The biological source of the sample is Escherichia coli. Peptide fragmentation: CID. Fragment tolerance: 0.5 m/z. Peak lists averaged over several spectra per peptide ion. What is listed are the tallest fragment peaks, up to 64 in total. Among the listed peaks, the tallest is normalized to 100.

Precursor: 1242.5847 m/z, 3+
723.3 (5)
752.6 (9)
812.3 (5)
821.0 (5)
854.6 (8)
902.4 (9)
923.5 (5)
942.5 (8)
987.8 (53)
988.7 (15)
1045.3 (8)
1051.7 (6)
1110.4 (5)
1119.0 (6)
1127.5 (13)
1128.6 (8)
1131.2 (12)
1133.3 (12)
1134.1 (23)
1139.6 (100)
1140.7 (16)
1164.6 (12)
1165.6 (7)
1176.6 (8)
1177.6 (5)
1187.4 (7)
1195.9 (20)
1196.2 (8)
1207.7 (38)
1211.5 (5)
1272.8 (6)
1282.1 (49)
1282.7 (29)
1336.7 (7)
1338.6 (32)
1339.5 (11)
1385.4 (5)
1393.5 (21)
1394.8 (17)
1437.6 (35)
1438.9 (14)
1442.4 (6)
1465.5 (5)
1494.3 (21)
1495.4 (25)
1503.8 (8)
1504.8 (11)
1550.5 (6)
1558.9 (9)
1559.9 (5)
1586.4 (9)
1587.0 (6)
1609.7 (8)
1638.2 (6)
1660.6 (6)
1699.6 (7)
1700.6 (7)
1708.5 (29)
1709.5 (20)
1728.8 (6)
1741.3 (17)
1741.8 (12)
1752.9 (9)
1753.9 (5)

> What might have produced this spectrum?
YFPTTELAQIGDETADGIYHPTEFSPLSHFDAR
Assignment confidence: firm, 99%

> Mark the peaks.
942.5: y(8), 1176.6: y(10) +FS, 1503.8: y(13) +PTE, 752.6: y(13)^2, 821.0: y(14)^2 +H, 902.4: y(15)^2 +Y, 987.8: y(17)^2 +GI, 1045.3: y(18)^2 +D, 1131.2: y(20)^2 +TA, 1195.9: y(21)^2 +E, 1338.6: y(24)^2 +IGD, 1437.6: y(26)^2 +AQ, 1494.3: y(27)^2 +L, 1558.9: y(28)^2 +E, 1708.5: y(31)^2 +PTT, 1139.6: y(31)^3, 923.5: b(8), 1051.7: b(9) +Q, 1164.6: b(10) +I, 1336.7: b(12) +GD, 1465.5: b(13) +E, 1752.9: b(16) +TAD, 1165.6: b(10) isotope, 1177.6: y(10) isotope, 1753.9: b(16) isotope

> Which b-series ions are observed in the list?
b8, b9, b10, b12, b13 and b16.

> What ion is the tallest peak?
The signal at m/z 1139.6 is annotated y(31)^3: the last 31 residues (PTTELAQIGDETADGIYHPTEFSPLSHFDAR), charge 3+.